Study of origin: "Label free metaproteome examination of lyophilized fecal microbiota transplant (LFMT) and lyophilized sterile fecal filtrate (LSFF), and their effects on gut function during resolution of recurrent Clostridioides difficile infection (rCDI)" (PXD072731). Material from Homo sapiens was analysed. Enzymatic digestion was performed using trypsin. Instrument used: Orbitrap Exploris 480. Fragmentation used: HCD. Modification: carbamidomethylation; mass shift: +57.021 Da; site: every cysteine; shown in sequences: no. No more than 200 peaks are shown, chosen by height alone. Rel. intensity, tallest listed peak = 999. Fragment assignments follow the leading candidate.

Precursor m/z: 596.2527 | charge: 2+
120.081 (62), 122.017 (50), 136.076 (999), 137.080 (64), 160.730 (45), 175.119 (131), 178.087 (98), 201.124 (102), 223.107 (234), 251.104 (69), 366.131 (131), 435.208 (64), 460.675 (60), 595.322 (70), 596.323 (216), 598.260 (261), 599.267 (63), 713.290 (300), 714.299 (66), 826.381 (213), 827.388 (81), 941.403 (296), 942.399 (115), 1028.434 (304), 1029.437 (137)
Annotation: 136.076 imm(Y) | 137.080 imm(Y) iso1 | 175.119 y1 | 223.107 a2 | 251.104 b2 | 366.131 b3 | 435.208 y3 | 598.260 y4 | 599.267 y4 iso1 | 713.290 y5 | 714.299 y5 iso1 | 826.381 y6 | 827.388 y6 iso1 | 941.403 y7 | 942.399 y7 iso1 | 1028.434 y8 | 1029.437 y8 iso1
Potential peptides:
- YSDIDYMER (99%)
Modifications: none
Chemical formula: C51H74N12O19S
Explained intensity: 83%
Cleavages seen: 7 of 8
Protein match: Maltase-glucoamylase (MGAM, O43451)
Cleavage: one end was not made by the enzyme
Residues the ladder does not order: M7-E8